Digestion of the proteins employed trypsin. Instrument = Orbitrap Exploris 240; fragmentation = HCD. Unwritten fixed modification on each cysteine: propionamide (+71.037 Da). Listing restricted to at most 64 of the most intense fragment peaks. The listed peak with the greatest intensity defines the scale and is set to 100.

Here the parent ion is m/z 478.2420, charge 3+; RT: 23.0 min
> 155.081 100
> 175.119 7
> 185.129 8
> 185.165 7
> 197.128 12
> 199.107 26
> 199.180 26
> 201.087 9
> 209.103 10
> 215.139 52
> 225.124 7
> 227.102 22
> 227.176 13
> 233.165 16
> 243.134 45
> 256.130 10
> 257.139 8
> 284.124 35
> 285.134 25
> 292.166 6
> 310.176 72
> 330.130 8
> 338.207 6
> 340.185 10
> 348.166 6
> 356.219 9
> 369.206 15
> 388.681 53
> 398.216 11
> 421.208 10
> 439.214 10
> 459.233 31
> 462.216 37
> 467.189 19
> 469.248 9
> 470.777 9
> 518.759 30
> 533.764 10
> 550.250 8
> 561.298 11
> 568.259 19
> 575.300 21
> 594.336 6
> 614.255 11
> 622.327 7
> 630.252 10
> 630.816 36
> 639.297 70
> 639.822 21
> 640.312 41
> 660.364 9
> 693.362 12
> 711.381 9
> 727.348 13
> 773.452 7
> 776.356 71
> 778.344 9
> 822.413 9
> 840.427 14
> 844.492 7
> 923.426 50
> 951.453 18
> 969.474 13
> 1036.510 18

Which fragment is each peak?
310.176,y2 +YK
439.214,y3 +E
568.259,y4 +E
639.297,y5 +A
776.356,y6 +H
388.681,y6++
923.426,y7 +F
462.216,y7++
1036.510,y8 +L
518.759,y8++
575.300,y9++ +L
639.822,y10++ +E
459.233,y11+++ +P
155.081,b2 +GP
284.124,b3 +E
292.166,y2-H2O
421.208,y3-H2O
550.250,y4-H2O
630.816,y10-H2O++
256.130,a3
199.107,PE-CO internal
199.180,LL-CO internal
201.087,AE internal
209.103,HA internal
215.139,EL-CO internal
225.124,EL-H2O internal
227.102,PE internal
227.176,LL internal
243.134,EL internal
257.139,FH-CO internal
285.134,FH internal
330.130,AEE internal
338.207,ELL-H2O internal
340.185,PEL internal
356.219,ELL internal
398.216,LFH internal
467.189,HAEE internal

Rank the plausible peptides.
GPELLFHAEEYK
Reliability: very high
Could also be: none close